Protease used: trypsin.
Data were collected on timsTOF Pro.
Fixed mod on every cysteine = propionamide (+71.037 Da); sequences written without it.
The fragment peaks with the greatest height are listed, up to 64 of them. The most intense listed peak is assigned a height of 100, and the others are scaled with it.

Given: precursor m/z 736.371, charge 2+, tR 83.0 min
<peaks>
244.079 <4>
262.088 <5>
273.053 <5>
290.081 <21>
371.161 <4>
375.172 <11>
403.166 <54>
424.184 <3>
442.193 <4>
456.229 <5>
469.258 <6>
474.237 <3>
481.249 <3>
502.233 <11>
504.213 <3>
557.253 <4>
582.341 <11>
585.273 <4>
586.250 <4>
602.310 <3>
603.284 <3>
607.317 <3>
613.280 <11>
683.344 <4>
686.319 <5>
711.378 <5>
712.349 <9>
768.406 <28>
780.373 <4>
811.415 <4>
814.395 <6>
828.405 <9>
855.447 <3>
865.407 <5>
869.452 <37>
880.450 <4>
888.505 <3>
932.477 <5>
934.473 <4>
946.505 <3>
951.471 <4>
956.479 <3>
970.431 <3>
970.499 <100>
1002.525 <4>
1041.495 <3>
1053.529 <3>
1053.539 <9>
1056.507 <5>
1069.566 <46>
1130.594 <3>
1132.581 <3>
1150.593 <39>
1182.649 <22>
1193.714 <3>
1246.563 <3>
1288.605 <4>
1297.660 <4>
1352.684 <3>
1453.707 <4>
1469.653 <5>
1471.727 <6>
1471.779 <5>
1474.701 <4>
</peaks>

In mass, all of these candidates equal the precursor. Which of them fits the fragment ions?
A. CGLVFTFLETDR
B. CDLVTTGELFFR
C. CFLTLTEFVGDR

Choice B, CDLVTTGELFFR. Matching b and y ions: 2 for A, 12 for B and 2 for C.

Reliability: firm, 99%
Labelled peaks: 469.258 = y3; 582.341 = y4; 711.378 = y5; 768.406 = y6; 869.452 = y7; 970.499 = y8; 1069.566 = y9; 1182.649 = y10; 290.081 = b2; 403.166 = b3; 502.233 = b4; 603.284 = b5; 585.273 = b5-H2O; 686.319 = b6-H2O; 262.088 = a2; 375.172 = a3; 474.237 = a4; 1471.727 = parent